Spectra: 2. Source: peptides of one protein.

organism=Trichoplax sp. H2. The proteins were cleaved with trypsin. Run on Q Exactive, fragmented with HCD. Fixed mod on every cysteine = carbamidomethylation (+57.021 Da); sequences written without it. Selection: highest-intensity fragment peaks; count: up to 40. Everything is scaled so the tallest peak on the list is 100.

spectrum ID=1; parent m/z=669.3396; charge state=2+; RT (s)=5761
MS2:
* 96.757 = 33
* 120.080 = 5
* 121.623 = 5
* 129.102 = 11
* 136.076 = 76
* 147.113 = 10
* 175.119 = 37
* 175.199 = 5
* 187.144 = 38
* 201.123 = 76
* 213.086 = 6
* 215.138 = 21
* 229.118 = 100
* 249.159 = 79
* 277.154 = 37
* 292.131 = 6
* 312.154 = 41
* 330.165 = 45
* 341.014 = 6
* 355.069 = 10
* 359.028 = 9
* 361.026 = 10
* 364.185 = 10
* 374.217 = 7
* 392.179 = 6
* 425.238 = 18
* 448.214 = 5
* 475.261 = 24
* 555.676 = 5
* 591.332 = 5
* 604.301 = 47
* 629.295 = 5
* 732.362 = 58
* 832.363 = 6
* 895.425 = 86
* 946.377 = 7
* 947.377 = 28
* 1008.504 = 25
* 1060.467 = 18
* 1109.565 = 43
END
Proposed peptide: VETLYQETAQR (almost certain, 99%)
Ions assigned: 175.12 (y1 +R); 374.22 (y3 +AQ); 475.26 (y4 +T); 604.30 (y5 +E); 732.36 (y6 +Q); 895.43 (y7 +Y); 448.21 (y7(2+)); 1008.50 (y8 +L); 1109.57 (y9 +T); 229.12 (b2 +VE); 330.17 (b3 +T); 312.15 (b3-18); 425.24 (b4-18); 201.12 (a2); 187.14 (internal-TL-28); 215.14 (internal-TL); 249.16 (internal-LY-28); 277.15 (internal-LY); 292.13 (internal-YQ); 136.08 (imm Y)

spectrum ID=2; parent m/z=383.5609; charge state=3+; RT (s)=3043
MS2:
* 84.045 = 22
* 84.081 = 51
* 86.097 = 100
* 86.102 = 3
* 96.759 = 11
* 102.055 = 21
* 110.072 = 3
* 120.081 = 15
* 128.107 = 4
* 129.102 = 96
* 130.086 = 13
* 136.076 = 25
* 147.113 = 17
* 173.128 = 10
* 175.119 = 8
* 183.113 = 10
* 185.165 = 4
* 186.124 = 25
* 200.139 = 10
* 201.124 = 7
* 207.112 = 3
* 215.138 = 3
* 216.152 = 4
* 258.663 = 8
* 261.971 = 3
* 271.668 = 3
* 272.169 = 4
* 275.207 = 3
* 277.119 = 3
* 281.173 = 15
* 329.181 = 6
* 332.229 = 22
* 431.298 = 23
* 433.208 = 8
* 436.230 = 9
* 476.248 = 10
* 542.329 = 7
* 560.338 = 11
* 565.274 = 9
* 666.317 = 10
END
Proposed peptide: AKEFIEVGKK (almost certain, 99%)
Ions assigned: 147.11 (y1 +K); 275.21 (y2 +K); 332.23 (y3 +G); 431.30 (y4 +V); 216.15 (y4(2+)); 560.34 (y5 +E); 200.14 (b2 +AK); 329.18 (b3 +E); 476.25 (b4 +F); 129.10 (y1-18); 130.09 (y1-17); 542.33 (y5-18); 271.67 (y5-18(2+)); 183.11 (b2-17); 186.12 (internal-GK); 277.12 (internal-EF); 84.05 (imm E-18); 84.08 (imm K-17); 86.10 (imm L/I); 102.06 (imm E); 120.08 (imm F)

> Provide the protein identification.
eIF3a PCI domain-containing protein (TRIADDRAFT_50583, B3S2S1, Trichoplax adhaerens).

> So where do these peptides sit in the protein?
AKEFIEVGKK (15-24), VETLYQETAQR (173-183).

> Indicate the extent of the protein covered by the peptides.
The coverage comes to 21 of 597 residues, or 4%.